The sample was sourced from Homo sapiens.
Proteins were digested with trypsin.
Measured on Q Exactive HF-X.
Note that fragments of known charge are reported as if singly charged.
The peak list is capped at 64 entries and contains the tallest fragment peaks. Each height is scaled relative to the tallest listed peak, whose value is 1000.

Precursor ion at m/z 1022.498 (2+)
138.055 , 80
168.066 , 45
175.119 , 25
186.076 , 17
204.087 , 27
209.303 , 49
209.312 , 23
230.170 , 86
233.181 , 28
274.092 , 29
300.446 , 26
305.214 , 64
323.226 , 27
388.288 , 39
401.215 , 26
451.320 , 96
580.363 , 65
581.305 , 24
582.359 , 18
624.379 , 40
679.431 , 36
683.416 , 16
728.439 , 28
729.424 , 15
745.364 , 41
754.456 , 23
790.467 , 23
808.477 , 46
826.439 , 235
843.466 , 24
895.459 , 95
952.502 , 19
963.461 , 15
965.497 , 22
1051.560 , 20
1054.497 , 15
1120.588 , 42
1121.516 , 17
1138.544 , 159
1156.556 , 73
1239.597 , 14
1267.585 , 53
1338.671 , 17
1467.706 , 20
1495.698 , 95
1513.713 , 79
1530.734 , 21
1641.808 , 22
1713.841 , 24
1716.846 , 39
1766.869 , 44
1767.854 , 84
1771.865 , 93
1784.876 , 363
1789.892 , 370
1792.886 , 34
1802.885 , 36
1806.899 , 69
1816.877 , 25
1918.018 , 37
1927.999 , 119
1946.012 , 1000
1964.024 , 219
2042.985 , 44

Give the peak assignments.
305.214 = cleaved tag, 451.320 = y1, 580.363 = y2, 624.379 = b2, 679.431 = y3, 683.416 = a3, 790.467 = y4-H2O, 808.477 = y4, 826.439 = b4, 895.459 = b5-H3PO4, 1051.560 = y6, 1120.588 = y7-H3PO4, 1138.544 = b7-H3PO4, 1267.585 = b8-H3PO4, 1495.698 = b10-H3PO4

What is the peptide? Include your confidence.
{"[+304.2071]-YRSDS[+79.9663]QDEVEK[+304.2071]": "99%"}

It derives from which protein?
Mitochondrial fission regulator 1 (MTFR1, Q15390), residues 286 to 296.

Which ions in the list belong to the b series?
b2 and b4.

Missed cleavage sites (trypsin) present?
1 in total, after R2.